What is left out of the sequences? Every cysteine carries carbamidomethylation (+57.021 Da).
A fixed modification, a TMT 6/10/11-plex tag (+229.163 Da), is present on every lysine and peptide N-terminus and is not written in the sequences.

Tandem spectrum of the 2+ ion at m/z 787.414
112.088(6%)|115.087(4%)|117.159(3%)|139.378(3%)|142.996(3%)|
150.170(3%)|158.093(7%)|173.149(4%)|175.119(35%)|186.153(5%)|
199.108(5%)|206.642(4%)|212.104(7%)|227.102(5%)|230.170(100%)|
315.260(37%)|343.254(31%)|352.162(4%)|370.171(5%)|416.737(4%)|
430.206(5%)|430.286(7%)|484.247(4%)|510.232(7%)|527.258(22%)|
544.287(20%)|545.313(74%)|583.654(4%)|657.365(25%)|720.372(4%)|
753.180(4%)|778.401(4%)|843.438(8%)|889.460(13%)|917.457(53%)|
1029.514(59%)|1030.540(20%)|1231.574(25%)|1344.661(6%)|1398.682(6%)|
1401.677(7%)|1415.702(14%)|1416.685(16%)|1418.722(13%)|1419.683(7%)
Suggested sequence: ISDWGELPNGTR [near certain, 99%]
Mods: only the fixed ones; Monoisotopic mass: 1572.8099 Da; Intensity explained: 80%; Cleavages seen: 7 of 11; Source protein: Serine/threonine-protein kinase pim-1 (PIM1, P11309); Residues: 74-85; Organism: Homo sapiens; Neutral mass: 1572.813 Da; Stretches of unproven order: G5-E6, P8-T11
What each peak is:
175.119 → y1
544.287 → y5
657.365 → y6
843.438 → y8
1029.514 → y9
1231.574 → y11
343.254 → b1
430.286 → b2
545.313 → b3
917.457 → b6
1030.540 → b7
158.093 → y1-NH3
430.206 → y4-NH3
527.258 → y5-NH3
315.260 → a1
889.460 → a6
778.401 → precursor-H2O++
212.104 → internal PN
370.171 → internal PNGT
112.088 → immonium R-NH3
230.170 → tag ion

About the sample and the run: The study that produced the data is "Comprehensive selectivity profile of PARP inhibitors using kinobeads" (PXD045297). The biological material was derived from Homo sapiens. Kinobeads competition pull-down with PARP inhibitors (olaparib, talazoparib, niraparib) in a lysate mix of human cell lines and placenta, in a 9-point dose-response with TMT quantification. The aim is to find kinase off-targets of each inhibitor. Conditions of this sample: material: lysate mix of HEK293, K-562, HepG2 cells and placenta; method: kinobeads pull-down, TMT labelled. Proteins were proteolysed with trypsin.